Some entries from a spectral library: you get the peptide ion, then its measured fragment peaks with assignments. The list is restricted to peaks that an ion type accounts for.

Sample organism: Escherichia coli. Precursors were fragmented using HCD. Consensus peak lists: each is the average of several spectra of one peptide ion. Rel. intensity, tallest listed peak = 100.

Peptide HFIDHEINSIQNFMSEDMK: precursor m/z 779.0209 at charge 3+
215.139	26	internal-EI-CO
243.135	18	internal-EI
257.140	21	a(2)
278.154	37	y(2)
285.135	34	b(2)
325.656	36	b(5)²⁺
332.109	11	internal-SED
376.181	20	internal-FID
390.178	100	b(6)²⁺
393.181	15	y(3)
446.720	30	b(7)²⁺
503.741	48	b(8)²⁺
513.246	25	b(4)
522.222	11	y(4)
538.252	79	b(9)-H2O²⁺
547.258	58	b(9)²⁺
594.794	11	b(10)-H2O²⁺
650.305	24	b(5)
667.828	12	b(11)²⁺
740.295	35	y(6)
887.362	29	y(7)
892.433	21	b(7)
1001.407	44	y(8)
1006.478	12	b(8)
1075.497	15	b(9)-H2O
1093.508	14	b(9)
1112.440	42	y(9)-NH3
1129.466	37	y(9)
1188.580	10	b(10)-H2O
1329.583	11	y(11)
1443.623	14	y(12)
Estimated confidence: near certain

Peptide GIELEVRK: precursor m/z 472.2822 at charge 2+
72.081	20	imm(V)
84.045	7	imm(E-H2O)
84.081	20	imm(K-NH3)
86.097	58	imm(L/I)
102.055	14	imm(E)
129.102	26	y(1)-H2O
130.087	6	y(1)-NH3
143.118	100	a(2)
147.113	10	y(1)
171.113	37	b(2)
300.156	9	b(3)
303.214	6	y(2)
378.224	21	y(6)-H2O²⁺
385.257	4	y(3)-NH3
387.230	7	y(6)²⁺
402.283	12	y(3)
531.326	17	y(4)
644.410	21	y(5)
755.441	5	y(6)-H2O
773.452	29	y(6)
Estimated confidence: near certain

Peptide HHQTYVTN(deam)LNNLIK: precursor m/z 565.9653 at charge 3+
129.102	27	y(1)-H2O
130.086	16	y(1)-NH3
136.076	100	imm(Y)
147.113	28	y(1)
173.128	17	internal-VT-CO
201.123	20	internal-VT
243.614	13	b(4)-H2O²⁺
252.619	17	b(4)²⁺
260.197	11	y(2)
275.125	34	b(2)
325.147	12	b(5)-H2O²⁺
334.150	12	b(5)²⁺
385.172	11	b(3)-H2O
403.184	8	b(3)
486.220	26	b(4)-H2O
504.230	33	b(4)
601.370	20	y(5)
639.299	9	a(5)
649.283	17	b(5)-H2O
667.294	37	b(5)
714.453	18	y(6)
766.361	14	b(6)
829.480	31	y(7)
930.525	54	y(8)
1029.593	9	y(9)
Estimated confidence: near certain